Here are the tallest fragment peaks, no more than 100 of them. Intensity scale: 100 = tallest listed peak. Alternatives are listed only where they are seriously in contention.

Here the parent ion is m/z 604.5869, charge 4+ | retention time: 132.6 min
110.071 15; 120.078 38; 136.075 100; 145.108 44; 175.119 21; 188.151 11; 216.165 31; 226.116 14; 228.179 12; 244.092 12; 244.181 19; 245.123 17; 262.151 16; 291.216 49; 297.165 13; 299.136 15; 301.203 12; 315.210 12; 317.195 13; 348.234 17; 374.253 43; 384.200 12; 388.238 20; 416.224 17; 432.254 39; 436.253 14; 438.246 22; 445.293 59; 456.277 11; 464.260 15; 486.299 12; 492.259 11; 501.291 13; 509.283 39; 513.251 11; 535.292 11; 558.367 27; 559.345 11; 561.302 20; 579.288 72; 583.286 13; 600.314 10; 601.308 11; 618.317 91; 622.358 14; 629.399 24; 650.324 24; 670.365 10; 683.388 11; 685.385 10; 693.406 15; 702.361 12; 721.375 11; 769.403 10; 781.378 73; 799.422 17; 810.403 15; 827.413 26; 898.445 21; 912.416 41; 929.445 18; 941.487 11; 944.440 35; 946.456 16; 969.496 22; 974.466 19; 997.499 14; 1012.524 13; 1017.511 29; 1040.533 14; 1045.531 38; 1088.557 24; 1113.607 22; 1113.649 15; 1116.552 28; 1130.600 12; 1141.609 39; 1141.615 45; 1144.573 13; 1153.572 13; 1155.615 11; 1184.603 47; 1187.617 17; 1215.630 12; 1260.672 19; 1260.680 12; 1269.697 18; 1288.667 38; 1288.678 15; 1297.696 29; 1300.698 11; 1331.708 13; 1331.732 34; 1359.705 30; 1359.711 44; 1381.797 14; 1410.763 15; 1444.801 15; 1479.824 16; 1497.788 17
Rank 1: (+144.10)-ATFDAFDK(+144.10)LISPQAIAM(+15.99)K(+144.10) (99%)
Mods: an iTRAQ 4-plex tag on the N-terminus, an iTRAQ 4-plex tag on K8, oxidation on M17 and an iTRAQ 4-plex tag on K18
Matched intensity: 25%
Bond coverage: 14 of 17
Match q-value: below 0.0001
Protein: Small ribosomal subunit protein uS5 (rpsE, B5ELZ6)
Location: 143-160
Measured neutral mass: 2414.318 Da
Stretches of unproven order: A1-T2, F6-D7, P12-Q13
Fragment annotation: 579.288 -> b4; 291.216 -> y1; 1184.603 -> b8; 145.108 -> intact tag; 912.416 -> b7; 509.283 -> y3; 120.078 -> imm. F; 1297.696 -> b9; 558.367 -> y4-CH4SO; 650.324 -> b5; 438.246 -> y2; 1269.697 -> a9; 1497.788 -> b11; 1479.824 -> b11-H2O; 464.260 -> b3; 693.406 -> y5; 1410.763 -> b10; 622.358 -> y4; 317.195 -> b2; 492.259 -> y3-NH3; 188.151 -> a1

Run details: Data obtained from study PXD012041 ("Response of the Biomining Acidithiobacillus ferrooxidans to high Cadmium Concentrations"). Species: Acidithiobacillus ferrooxidans ATCC 53993. Sample details: strain: ATCC 53993; material: cells; itraq mix: control (114), adapted to 100 mM CdSO4 (115), 60 min shock in 75 mM CdSO4 (116). Digestion of the proteins employed trypsin. Instrument = TripleTOF 5600.